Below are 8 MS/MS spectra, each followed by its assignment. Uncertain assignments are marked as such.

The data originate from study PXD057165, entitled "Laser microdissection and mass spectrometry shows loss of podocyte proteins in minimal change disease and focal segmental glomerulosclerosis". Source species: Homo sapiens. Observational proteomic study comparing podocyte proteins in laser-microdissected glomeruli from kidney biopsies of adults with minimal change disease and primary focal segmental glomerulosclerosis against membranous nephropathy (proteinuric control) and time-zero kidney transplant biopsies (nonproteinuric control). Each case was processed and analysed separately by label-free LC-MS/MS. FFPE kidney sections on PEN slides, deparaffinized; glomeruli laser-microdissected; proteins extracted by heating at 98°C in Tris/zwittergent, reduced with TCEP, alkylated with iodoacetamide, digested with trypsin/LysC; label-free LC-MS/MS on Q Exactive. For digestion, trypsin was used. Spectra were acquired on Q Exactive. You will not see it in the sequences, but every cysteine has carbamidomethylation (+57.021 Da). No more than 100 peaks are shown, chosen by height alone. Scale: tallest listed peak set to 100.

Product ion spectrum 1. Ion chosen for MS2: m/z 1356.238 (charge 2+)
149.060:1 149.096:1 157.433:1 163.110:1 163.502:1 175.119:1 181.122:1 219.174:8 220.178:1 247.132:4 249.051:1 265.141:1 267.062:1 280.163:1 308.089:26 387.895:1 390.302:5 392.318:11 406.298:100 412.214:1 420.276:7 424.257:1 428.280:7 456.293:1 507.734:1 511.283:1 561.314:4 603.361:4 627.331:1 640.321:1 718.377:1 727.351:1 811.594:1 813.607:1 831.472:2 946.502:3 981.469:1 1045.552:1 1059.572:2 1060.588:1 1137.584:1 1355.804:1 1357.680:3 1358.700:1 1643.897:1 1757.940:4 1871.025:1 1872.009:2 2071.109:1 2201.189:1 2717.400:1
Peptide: SPINVESLLDGLNSLVLDLDFPALR picked at isotope +1 (highly likely)
Modifications: none
Calculated monoisotopic mass: 2709.4589 Da
Share of listed intensity explained: 12%
Bond coverage: 13 of 24
Precursor neutral mass: 2710.461 Da (M+1 peak)
Stretches of unproven order: S1-N4, D10-V16, P22-L24
Fragment matches:
175.12: y1 +R
456.29: y4 +PAL
603.36: y5 +F
718.38: y6 +D
831.47: y7 +L
946.50: y8 +D
1059.57: y9 +L
1757.94: y16
1871.03: y17 +L
2071.11: y19 +SL
412.21: b4
511.28: b5 +V
640.32: b6 +E
727.35: b7 +S
280.16: b3-H2O

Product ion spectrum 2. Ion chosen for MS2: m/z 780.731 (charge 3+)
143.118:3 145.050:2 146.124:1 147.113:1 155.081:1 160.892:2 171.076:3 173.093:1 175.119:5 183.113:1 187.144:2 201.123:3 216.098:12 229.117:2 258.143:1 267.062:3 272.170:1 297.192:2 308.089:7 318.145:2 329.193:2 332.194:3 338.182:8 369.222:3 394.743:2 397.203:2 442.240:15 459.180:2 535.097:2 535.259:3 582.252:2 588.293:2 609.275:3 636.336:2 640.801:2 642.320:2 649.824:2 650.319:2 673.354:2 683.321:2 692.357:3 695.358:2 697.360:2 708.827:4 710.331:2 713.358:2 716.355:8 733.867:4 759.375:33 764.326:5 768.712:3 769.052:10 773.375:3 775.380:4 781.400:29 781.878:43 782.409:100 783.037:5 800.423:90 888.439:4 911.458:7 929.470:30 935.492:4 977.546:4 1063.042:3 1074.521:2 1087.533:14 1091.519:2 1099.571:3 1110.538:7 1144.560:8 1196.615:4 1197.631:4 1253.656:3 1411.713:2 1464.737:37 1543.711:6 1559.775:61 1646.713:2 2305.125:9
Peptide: SQGDASK[Methyl]VTAQGPGLEPSGNIANK (less likely)
Precursor neutral mass: 2339.171 Da
Fragment matches:
147.11: y1 +K
332.19: y3 +AN
800.42: y8
929.47: y9 +E
1099.57: y11 +GL
1196.62: y12 +P
1253.66: y13 +G
1063.04: y22++
216.10: b2 +SQ
459.18: b5 +GDA
888.44: b9
1087.53: b11 +AQ
1144.56: b12 +G
649.82: b14++ +PG
1411.71: b15 +L
782.41: y8-H2O
911.46: y9-H2O
535.26: b11-H2O++
697.36: b15-H2O++
155.08: internal GP
173.09: internal TA
183.11: internal VT-H2O
201.12: internal VT

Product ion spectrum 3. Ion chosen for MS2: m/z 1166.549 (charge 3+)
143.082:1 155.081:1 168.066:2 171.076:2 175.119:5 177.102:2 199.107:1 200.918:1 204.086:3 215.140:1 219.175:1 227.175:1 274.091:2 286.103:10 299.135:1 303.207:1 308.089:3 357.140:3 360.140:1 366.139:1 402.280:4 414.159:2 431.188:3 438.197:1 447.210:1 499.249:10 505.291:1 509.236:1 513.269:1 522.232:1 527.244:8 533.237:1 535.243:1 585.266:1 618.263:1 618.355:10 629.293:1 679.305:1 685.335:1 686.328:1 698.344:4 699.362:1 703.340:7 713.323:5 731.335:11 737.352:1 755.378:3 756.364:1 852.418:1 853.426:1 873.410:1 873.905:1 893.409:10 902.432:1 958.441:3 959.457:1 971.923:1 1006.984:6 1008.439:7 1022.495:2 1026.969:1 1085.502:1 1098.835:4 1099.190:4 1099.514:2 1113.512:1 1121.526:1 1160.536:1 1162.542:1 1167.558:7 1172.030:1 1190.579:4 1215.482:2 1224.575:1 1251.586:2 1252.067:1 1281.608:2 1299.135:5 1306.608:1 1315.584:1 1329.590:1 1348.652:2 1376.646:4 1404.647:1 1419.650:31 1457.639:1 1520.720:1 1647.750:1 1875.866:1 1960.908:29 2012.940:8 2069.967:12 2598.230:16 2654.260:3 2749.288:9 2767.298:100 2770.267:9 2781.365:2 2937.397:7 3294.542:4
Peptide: GFP[Oxidation]GDAGLP[Oxidation]GPP[Oxidation]GFLGPP[Oxidation]GPAGTP[Oxidation]GQIDCDTDVKR (less likely)
Precursor neutral mass: 3496.625 Da
Fragment matches:
175.12: y1 +R
402.28: y3 +VK
618.36: y5 +TD
893.41: y7 +CD
447.21: y7++
1008.44: y8 +D
1121.53: y9 +I
1306.61: y11 +GQ
1419.65: y12 +P[Oxidation]
1520.72: y13 +T
873.41: y16++ +PAG
958.44: y18++ +P[Oxidation]G
2012.94: y19 +P
1006.98: y19++
2069.97: y20 +G
1299.14: y25++
2654.26: y26 +G
2767.30: y27 +P[Oxidation]
2937.40: y29 +GL
731.34: b8
1315.58: b14
1026.97: y20-NH3++
2749.29: y27-H2O
713.32: b8-H2O
177.10: a2
703.34: a8
1160.54: parent-H2O+++
143.08: internal P[Oxidation]G-CO
155.08: internal GP
171.08: internal P[Oxidation]G
286.10: internal P[Oxidation]GD
299.14: internal P[Oxidation]GQ
357.14: internal P[Oxidation]GDA
414.16: internal P[Oxidation]GDAG
438.20: internal P[Oxidation]GPP[Oxidation]G
527.24: internal P[Oxidation]GQID
585.27: internal P[Oxidation]GPP[Oxidation]GF
873.91: y16++ M+1

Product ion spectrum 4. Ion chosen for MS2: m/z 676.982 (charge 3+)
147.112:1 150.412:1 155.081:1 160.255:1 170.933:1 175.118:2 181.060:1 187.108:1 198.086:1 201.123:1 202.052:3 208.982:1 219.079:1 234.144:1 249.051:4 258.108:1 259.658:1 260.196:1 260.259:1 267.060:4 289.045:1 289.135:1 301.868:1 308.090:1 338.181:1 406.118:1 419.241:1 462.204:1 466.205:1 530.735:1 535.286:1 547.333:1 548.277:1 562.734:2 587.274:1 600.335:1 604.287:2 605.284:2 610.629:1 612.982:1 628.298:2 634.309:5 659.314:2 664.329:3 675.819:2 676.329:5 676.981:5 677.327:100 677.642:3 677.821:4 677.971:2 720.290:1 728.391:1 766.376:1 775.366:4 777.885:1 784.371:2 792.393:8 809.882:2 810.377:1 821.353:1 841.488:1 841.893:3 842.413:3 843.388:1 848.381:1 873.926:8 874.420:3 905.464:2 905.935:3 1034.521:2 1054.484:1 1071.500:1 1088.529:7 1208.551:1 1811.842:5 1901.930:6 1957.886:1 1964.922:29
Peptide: AM[Dioxidation]KDEEKMEIQEM[Oxidation]QLK (about even); AMKDEEKM[Dioxidation]ELQEM[Oxidation]QLK (less likely); AM[Dioxidation]KDEEKMELQEM[Oxidation]QLK (less likely)
Precursor neutral mass: 2027.924 Da
Fragment matches for the first candidate:
147.11: y1 +K
260.20: y2 +L
535.29: y4 +M[Oxidation]Q
664.33: y5 +E
792.39: y6 +Q
905.46: y7 +I
1034.52: y8 +E
1957.89: y15
562.73: b9++
821.35: b13++
600.34: y5-CH4SO
728.39: y6-CH4SO
775.37: y6-NH3
676.98: parent+++

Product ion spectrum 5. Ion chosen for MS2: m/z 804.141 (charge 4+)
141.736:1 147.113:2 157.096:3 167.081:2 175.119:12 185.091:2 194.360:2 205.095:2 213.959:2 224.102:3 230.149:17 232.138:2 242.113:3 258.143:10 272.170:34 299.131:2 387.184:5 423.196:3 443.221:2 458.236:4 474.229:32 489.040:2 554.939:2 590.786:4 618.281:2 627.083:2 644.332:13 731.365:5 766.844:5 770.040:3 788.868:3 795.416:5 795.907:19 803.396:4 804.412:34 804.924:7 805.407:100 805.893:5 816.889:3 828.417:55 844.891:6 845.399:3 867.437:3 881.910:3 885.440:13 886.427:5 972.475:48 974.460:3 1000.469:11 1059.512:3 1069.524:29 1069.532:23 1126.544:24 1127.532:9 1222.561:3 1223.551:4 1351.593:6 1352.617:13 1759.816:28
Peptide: GPSGPP[Oxidation]GPDGNKGEP[Oxidation]GVVGAVGTAGPSGPSGLP[Oxidation]GER (less likely)
Precursor neutral mass: 3212.535 Da
Fragment matches:
175.12: y1 +R
474.23: y4 +P[Oxidation]GE
644.33: y6 +GL
731.37: y7 +S
828.42: y8 +P
885.44: y9 +G
443.22: y9++
972.48: y10 +S
1069.52: y11 +P
1126.54: y12 +G
242.11: b3 +GPS
299.13: b4 +G
766.84: b17++
844.89: b19++ +VG
1759.82: b20 +A
867.44: y9-H2O
590.79: y13-NH3++
224.10: b3-H2O
1000.47: b23-NH3++
157.10: internal GV
167.08: internal PS-H2O
185.09: internal PS
258.14: internal VGT
845.40: b19++ M+1

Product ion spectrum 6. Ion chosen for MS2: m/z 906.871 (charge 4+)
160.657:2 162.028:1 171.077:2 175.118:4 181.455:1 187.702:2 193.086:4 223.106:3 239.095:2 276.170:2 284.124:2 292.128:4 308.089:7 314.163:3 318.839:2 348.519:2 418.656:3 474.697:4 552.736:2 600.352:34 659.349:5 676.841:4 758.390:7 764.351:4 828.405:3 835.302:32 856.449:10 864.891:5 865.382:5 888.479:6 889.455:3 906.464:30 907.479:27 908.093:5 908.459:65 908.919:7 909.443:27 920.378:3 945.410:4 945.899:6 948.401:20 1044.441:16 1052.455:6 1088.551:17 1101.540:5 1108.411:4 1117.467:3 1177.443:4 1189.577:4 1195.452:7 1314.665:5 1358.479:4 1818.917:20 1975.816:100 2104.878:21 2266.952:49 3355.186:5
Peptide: K[Methyl]CQCDELCSYYQSCCTDYTAECKPQVTR (about even); KCQCDE[Methyl]LCSYYQSCCTDYTAECKPQVTR (less likely); KCQCD[Methyl]ELCSYYQSCCTDYTAECKPQVTR (less likely)
These differ only in where the modification sits.
Precursor neutral mass: 3623.455 Da
Fragment matches for the first candidate:
175.12: y1 +R
276.17: y2 +T
600.35: y5 +PQV
888.48: y7 +CK
1088.55: y9 +AE
1189.58: y10 +T
676.84: y11++ +Y
864.89: y14++ +CTD
1975.82: y16 +SC
1052.46: y17++ +Q
2266.95: y18 +Y
835.30: b6
948.40: b7 +L
474.70: b7++
1108.41: b8 +C
1195.45: b9 +S
1177.44: b9-H2O
292.13: internal YQ

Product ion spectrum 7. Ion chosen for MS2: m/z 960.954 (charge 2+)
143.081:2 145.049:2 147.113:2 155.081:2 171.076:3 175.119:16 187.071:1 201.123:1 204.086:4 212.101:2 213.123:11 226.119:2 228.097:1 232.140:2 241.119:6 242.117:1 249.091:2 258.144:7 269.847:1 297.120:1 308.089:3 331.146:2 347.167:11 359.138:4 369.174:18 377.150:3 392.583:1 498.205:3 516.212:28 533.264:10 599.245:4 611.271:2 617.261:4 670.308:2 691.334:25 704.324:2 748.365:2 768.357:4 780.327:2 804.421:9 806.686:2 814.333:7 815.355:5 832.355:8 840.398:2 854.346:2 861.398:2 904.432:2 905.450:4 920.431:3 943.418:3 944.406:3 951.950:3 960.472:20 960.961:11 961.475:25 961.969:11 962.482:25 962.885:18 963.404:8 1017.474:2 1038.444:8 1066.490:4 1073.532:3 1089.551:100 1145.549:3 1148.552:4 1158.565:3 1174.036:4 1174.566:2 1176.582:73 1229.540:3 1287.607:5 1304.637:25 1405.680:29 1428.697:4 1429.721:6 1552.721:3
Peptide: [Formyl]-DIQMTQSPSTLSASVGDR (more likely than not)
Precursor neutral mass: 1919.893 Da
Fragment matches:
175.12: y1 +R
347.17: y3 +GD
533.26: y5 +SV
691.33: y7 +SA
804.42: y8 +L
1089.55: y11 +PST
1176.58: y12 +S
1304.64: y13 +Q
1405.68: y14 +T
516.21: b4
617.26: b5 +T
832.36: b7 +QS
1158.57: y12-H2O
1287.61: y13-NH3
498.21: b4-H2O
599.25: b5-H2O
814.33: b7-H2O
951.95: parent-H2O++
201.12: internal LS
258.14: internal ASV

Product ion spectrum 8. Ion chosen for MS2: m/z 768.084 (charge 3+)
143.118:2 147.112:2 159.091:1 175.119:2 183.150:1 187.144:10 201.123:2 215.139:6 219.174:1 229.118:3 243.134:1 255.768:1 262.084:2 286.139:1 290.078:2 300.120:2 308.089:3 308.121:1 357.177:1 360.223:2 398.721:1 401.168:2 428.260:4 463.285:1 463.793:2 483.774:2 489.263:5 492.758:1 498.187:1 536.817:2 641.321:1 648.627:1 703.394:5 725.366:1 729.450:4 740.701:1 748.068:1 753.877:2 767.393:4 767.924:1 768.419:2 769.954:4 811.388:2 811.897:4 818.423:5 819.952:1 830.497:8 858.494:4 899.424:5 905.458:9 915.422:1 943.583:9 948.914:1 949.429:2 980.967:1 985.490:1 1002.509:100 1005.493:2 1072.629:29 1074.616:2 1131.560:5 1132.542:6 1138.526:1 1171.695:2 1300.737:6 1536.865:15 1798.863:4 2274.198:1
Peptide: TLTGK[Methyl]TITLEVEPSDTIENVK (highly likely)
Modifications: methylation on K5
Calculated monoisotopic mass: 2301.2315 Da
Share of listed intensity explained: 70%
Bond coverage: 13 of 20
Precursor neutral mass: 2301.230 Da
Stretches of unproven order: T1-L2, T3-I7, T16-I17, N19-V20
Fragment matches:
147.11: y1 +K
360.22: y3 +NV
489.26: y4 +E
703.39: y6 +TI
818.42: y7 +D
905.46: y8 +S
1002.51: y9 +P
1131.56: y10 +E
215.14: b2 +TL
729.45: b7
830.50: b8 +T
943.58: b9 +L
1072.63: b10 +E
536.82: b10++
1171.70: b11 +V
1300.74: b12 +E
985.49: y9-NH3
492.76: y9-H2O++
463.29: b9-H2O++
187.14: a2
201.12: internal EV-CO
229.12: internal EV
243.13: internal LE
300.12: internal PSD
357.18: internal IEN
401.17: internal PSDT